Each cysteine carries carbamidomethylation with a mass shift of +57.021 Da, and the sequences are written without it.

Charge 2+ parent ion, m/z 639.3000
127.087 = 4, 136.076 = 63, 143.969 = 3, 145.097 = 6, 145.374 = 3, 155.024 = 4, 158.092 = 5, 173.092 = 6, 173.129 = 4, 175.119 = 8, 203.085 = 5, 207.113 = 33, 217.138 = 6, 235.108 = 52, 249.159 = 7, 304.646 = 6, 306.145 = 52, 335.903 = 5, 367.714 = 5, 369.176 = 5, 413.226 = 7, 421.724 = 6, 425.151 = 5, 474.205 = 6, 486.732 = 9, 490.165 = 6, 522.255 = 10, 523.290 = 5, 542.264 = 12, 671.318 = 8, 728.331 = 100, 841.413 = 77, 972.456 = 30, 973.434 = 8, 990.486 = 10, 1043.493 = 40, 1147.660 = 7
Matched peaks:
ion	m/z
Y immonium	136.076
y1-NH3	158.092
y1	175.119
int. AM	203.085
a2	207.113
b2	235.108
b3	306.145
y3	413.226
y8^2	486.732
y9^2	522.255
y4	542.264
y5	671.318
y6	728.331
y7	841.413
y8	972.456
y9	1043.493
Proposed peptides: {"YAAMLGEEHTR": "99%"}
Modifications: none | Molecular formula: C54H84N16O18S | Calculated mass: 1276.5870 Da | Error: -1.2 ppm | Intensity explained: 81% | Bonds covered: 8 of 10 | Protein: Prolyl 3-hydroxylase 1 (P3H1, Q32P28) | Location: 344-354 | Taxon: Homo sapiens | Observed mass: 1276.585 Da | Residues the ladder does not order: Y1-A2, H9-T10

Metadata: Species: Homo sapiens. Ion dissociation was performed by HCD.